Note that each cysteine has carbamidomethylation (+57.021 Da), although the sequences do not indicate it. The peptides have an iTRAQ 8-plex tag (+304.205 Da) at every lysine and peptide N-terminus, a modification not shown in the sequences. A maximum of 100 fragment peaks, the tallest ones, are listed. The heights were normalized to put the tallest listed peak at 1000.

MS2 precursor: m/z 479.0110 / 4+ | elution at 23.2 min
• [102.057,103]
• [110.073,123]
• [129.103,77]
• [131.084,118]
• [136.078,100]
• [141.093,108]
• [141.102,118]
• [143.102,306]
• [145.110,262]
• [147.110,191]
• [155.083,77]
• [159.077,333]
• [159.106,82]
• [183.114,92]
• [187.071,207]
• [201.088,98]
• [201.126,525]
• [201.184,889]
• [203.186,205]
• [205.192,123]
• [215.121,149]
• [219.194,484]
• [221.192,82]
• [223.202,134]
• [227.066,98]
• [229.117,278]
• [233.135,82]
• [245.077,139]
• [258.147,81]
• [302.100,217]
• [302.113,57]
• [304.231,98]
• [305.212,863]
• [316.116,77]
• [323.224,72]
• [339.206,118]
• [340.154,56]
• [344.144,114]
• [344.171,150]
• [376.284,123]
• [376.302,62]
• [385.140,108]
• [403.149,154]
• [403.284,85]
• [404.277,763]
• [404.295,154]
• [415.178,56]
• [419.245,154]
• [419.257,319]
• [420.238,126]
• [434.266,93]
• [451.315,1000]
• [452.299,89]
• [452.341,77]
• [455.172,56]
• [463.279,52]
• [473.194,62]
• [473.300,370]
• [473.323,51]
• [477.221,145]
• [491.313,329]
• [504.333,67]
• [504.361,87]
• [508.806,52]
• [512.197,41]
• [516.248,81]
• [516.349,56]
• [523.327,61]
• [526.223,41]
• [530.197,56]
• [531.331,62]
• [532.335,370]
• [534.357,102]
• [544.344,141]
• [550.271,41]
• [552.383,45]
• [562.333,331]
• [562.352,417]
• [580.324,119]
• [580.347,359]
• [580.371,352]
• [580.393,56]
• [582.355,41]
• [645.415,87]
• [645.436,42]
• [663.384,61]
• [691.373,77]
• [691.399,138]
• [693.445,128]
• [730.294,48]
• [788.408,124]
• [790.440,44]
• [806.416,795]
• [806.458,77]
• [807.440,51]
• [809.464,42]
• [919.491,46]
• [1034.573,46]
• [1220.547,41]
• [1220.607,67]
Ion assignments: 451.32 y1 +K | 580.37 y2 +E | 693.45 y3 +L | 404.28 b1 +V | 491.31 b2 +S | 562.35 b3 +A | 691.40 b4 +E | 806.42 b5 +D | 919.49 b6 +L | 1220.61 b9 +DAD | 473.30 b2-H2O | 544.34 b3-H2O | 788.41 b5-H2O | 376.28 a1 | 534.36 a3 | 302.10 DAD internal | 316.12 AED internal | 344.14 DLD internal | 403.15 SAED internal | 102.06 imm(E) | 305.21 cleaved tag
Candidate peptides:
1) VSAEDLDADLEK, 99%
PTMs: only the fixed ones
Calculated mass: 1912.0251 Da
Mass error: -5.3 ppm
Cleavages seen: 9 of 11
Observed mass: 1912.015 Da
Residues the ladder does not order: D7-D9

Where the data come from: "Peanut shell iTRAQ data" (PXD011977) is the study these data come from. Organism: Arachis hypogaea. Sample details: run type: fraction series; material: shell; extract: high-pH reversed-phase peptide fraction; itraq channels: mixed treatment conditions. The proteins underwent trypsin digestion. The instrument in this experiment was TripleTOF 5600.